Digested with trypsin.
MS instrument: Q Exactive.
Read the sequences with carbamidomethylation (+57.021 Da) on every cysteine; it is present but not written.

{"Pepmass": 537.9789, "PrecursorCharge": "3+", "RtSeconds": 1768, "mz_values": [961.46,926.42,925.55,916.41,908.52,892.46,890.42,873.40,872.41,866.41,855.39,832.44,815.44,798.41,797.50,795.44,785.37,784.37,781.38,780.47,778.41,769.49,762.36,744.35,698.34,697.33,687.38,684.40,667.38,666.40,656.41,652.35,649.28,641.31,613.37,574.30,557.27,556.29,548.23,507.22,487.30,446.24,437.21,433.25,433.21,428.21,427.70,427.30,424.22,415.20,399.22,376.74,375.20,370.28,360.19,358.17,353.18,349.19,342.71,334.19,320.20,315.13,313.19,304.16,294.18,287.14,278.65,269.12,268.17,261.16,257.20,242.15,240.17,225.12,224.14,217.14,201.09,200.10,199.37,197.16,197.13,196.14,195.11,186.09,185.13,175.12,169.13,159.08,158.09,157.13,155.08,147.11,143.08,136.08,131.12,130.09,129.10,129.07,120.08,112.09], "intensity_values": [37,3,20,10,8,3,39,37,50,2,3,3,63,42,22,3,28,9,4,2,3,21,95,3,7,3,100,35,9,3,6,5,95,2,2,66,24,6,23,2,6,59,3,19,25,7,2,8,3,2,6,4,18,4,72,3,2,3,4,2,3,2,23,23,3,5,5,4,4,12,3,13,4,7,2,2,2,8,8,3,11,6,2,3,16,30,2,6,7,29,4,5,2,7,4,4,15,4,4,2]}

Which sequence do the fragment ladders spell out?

The precursor ion at m/z 537.9789 carries charge 3+, so its neutral mass is 1610.915 Da.

Here is the y series, read from the C-terminus and starting from water plus a proton (19.018):
y1 175.12: +156.10 = R
y2 304.16: +129.04 = E
y3 375.20: +71.04 = A
y4 446.24: +71.04 = A
y5 574.30: +128.06 = Q
y6 687.38: +113.08 = L/I
y7 815.44: +128.06 = Q
The whole peptide (MH+) lies 796.48 above the last y ion, matching a gap that this step does not resolve

b ladder, read from the N-terminal end, beginning with a proton (1.007):
b2 257.20: +256.19 = perhaps K + K
b3 370.28: +113.08 = L/I
b5 613.37: +243.09 = maybe D + Q, or E + N, or G + W; order not shown
b6 684.40: +71.03 = A
b7 797.50: +113.10 = L/I
b8 925.55: +128.05 = Q

Result: <256.19>L<243.09>ALQLQAAER, incomplete where a mass is shown. Mass does not tell L from I, so L stands for either.

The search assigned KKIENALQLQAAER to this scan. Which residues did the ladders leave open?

KK weighs 256.190, for the gap of 256.19.
EN weighs 243.086, for the gap of 243.09.
Peptide mass: 1610.910 Da (calculated).

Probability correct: 99%
Annotation: Imm-R-NH3 at 112.09; b2++ at 129.10; int(AA) at 143.08; y1-NH3 at 158.09; y1 at 175.12; int(NA) at 186.09; int(QA) at 200.10; int(AE) at 201.09; b2-NH3 at 240.17; int(LQ) at 242.15; b2 at 257.20; y5-H2O++ at 278.65; y2-NH3 at 287.14; y2 at 304.16; int(ENA) at 315.13; b6-NH3++ at 334.19; b6++ at 342.71; y3-NH3 at 358.17; b3 at 370.28; y3 at 375.20; y7-H2O++ at 399.22; int(IENA) at 428.21; y4 at 446.24; y5-H2O at 556.29; y5-NH3 at 557.27; y5 at 574.30; b5 at 613.37; a6 at 656.41; b6-H2O at 666.40; b6-NH3 at 667.38; b6 at 684.40; y6 at 687.38; a7 at 769.49; b7 at 797.50; y7-NH3 at 798.41; y7 at 815.44; b8-NH3 at 908.52; b8 at 925.55
Probably mixed in: LAQLTDEER (2+, m/z 537.78): b2 at 185.13; b3 at 313.19; y3 at 433.21; y4 at 548.23; y5 at 649.28; y6 at 762.36; y7 at 890.42; y8 at 961.46